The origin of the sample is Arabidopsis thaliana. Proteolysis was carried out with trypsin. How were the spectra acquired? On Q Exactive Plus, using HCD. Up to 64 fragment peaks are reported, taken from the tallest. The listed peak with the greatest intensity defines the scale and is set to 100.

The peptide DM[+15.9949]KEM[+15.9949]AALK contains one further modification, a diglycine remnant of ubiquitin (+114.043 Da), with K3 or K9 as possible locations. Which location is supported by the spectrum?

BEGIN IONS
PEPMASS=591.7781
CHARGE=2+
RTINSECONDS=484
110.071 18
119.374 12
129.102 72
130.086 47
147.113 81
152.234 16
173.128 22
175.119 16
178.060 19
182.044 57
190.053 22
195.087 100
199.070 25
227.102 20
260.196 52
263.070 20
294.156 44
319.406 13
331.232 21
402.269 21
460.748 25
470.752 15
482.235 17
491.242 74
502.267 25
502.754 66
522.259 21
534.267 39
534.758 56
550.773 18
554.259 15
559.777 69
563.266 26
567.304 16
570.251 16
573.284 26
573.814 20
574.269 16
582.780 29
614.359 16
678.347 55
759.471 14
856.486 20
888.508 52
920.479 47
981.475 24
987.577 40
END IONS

There is a fit between y1+ at 147.113, y2+ at 260.196 and y6+ at 678.347 and K3, and none between y1+ at 147.113, y2+ at 260.196 and y6+ at 678.347 and K9. The site is K3, and the peptide is written DM[+15.9949]K[+114.0429]EM[+15.9949]AALK.

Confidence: very strong, 99%
Ion assignments:
147.113,y1+ +K
260.196,y2+ +L
331.232,y3+ +A
402.269,y4+ +A
678.347,y6+ +EM[+15.9949]
920.479,y7+ +K[+114.0429]
460.748,y7++
534.267,y8++ +M[+15.9949]
263.070,b2+ +DM[+15.9949]
129.102,y1-H2O+
130.086,y1-NH3+
856.486,y7-CH4SO+
502.267,y8-CH4SO++
199.070,b2-CH4SO+
570.251,b4-CH4SO+
559.777,p-CH4SO++
582.780,p-H2O++